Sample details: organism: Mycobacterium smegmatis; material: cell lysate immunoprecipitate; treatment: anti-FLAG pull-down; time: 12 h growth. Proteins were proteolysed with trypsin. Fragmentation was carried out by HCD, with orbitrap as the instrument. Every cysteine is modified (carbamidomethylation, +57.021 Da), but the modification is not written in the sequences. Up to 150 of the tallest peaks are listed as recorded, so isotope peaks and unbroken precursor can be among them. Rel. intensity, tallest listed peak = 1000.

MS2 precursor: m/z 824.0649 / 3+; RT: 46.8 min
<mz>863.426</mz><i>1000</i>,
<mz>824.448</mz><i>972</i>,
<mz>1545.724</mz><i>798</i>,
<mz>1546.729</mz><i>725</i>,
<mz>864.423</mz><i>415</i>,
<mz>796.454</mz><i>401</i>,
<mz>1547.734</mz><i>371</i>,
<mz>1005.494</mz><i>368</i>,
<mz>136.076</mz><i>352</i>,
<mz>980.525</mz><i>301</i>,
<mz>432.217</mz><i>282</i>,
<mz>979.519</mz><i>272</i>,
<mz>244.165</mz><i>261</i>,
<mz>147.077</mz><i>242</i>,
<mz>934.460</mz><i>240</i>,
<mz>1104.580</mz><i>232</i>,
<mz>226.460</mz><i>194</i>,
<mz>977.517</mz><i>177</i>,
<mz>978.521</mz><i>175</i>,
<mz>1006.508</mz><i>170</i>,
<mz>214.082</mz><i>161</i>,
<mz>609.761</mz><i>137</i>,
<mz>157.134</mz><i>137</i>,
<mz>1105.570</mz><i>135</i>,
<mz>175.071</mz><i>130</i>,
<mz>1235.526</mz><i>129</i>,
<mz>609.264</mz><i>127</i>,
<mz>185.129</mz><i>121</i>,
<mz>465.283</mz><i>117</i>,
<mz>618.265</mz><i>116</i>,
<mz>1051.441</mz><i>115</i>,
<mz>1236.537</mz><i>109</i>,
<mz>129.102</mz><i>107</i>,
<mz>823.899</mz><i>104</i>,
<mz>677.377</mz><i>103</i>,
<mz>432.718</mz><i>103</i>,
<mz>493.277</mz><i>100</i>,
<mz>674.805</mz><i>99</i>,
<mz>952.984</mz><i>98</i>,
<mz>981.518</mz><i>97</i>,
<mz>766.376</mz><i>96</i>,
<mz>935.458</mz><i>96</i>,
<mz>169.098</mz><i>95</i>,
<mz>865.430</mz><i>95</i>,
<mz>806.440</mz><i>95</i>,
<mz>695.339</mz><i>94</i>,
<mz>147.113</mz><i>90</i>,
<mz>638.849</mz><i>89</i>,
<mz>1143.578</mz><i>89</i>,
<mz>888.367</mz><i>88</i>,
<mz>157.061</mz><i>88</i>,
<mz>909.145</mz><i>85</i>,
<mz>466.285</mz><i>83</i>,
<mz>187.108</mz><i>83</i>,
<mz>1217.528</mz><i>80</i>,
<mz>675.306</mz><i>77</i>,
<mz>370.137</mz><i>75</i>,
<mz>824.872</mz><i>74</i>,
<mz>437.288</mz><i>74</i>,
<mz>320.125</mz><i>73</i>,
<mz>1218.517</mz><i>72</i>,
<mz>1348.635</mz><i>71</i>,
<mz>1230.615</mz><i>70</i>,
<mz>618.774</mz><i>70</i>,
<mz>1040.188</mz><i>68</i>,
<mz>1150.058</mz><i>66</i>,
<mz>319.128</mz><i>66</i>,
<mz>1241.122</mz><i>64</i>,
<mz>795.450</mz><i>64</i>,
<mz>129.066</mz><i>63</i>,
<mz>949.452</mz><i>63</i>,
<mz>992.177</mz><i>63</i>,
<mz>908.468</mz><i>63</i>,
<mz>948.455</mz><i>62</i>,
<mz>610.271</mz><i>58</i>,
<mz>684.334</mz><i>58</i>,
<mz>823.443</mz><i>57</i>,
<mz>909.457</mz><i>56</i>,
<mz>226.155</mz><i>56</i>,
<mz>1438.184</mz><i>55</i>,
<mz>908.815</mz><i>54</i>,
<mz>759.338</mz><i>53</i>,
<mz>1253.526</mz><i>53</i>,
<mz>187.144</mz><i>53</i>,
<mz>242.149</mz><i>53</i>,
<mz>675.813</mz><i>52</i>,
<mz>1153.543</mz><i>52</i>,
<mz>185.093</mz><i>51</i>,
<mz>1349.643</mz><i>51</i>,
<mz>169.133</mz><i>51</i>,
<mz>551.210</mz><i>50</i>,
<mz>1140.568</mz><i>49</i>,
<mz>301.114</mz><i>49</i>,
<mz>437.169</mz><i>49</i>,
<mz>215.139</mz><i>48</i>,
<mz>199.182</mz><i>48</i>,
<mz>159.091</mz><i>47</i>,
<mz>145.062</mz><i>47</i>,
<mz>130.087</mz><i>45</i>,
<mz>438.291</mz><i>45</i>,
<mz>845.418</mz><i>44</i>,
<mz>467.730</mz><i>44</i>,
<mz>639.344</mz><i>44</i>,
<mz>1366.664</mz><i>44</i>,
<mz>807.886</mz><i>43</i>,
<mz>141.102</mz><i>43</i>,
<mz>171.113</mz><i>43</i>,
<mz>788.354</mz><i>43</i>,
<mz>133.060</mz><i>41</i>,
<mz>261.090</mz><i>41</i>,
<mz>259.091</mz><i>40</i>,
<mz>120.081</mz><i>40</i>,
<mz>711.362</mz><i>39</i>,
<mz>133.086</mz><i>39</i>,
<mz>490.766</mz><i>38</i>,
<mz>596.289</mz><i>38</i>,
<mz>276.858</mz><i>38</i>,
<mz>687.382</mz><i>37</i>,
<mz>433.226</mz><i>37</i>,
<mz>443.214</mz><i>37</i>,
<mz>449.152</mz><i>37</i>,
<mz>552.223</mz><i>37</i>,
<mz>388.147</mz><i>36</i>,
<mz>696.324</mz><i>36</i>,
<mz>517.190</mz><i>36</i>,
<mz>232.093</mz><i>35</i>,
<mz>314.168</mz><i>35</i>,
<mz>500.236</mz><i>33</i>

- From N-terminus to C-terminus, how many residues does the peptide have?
  Residue count: 25.

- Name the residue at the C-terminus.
  The residue is lysine (K).

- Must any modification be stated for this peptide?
  Nope.

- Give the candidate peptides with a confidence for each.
  ALEEGGAMEYTTIVAAPASDAAGFK, confident

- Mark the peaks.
  147.113 → y1 +K
493.277 → y5
695.339 → y7 +SD
766.376 → y8 +A
863.426 → y9 +P
432.217 → y9(2+)
934.460 → y10 +A
467.730 → y10(2+)
1005.494 → y11 +A
1104.580 → y12 +V
185.129 → b2 +AL
314.168 → b3 +E
443.214 → b4 +E
500.236 → b5 +G
759.338 → b8 +GAM
888.367 → b9 +E
1051.441 → b10 +Y
1253.526 → b12 +TT
129.102 → y1-H2O
130.087 → y1-NH3
845.418 → y9-H2O
948.455 → y19-H2O(2+)
1235.526 → b12-H2O
1348.635 → b13-H2O
157.134 → a2
242.149 → internal-VAA
120.081 → immonium F
136.076 → immonium Y
432.718 → y9(2+) isotope
864.423 → y9 isotope
865.430 → y9 2nd isotope
935.458 → y10 isotope
1236.537 → b12-H2O isotope
1349.643 → b13-H2O isotope